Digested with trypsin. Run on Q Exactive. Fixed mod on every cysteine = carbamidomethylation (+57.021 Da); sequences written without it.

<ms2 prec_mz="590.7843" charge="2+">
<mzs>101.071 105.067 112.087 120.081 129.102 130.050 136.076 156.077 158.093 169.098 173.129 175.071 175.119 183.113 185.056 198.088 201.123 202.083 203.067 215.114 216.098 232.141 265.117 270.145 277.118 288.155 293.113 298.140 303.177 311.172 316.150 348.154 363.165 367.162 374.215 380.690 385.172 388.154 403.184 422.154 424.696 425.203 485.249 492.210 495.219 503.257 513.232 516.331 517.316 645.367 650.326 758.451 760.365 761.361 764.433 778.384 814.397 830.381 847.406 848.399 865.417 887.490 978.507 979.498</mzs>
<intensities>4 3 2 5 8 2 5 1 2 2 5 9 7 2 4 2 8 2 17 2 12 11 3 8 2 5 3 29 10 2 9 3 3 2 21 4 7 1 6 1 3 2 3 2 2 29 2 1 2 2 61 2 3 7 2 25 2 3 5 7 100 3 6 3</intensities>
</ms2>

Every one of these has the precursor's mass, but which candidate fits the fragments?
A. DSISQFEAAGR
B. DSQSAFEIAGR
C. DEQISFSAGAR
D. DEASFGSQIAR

Option: A; peptide: DSISQFEAAGR. Count the b and y ions that match: 12 for A, 5 for B, 3 for C and 1 for D.

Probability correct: 0.99
What each peak is:
101.071 imm(Q)
112.087 imm(R-NH3)
120.081 imm(F)
158.093 y1-NH3
173.129 int SI-CO
175.071 a2
175.119 y1
183.113 int SI-H2O
185.056 b2-H2O
198.088 int SQ-H2O
201.123 int SI
203.067 b2
215.114 y2-NH3
216.098 int SQ
232.141 y2
277.118 int FE
288.155 a3
298.140 b3-H2O
303.177 y3
316.150 b3
348.154 int FEA
363.165 int SQF
374.215 y4
380.690 y7-H2O(2+)
385.172 b4-H2O
403.184 b4
424.696 y8-NH3(2+)
485.249 y5-H2O
492.210 int SQFE
503.257 y5
513.232 b5-H2O
650.326 y6
761.361 y7-NH3
778.384 y7
847.406 y8-H2O
848.399 y8-NH3
865.417 y8
978.507 y9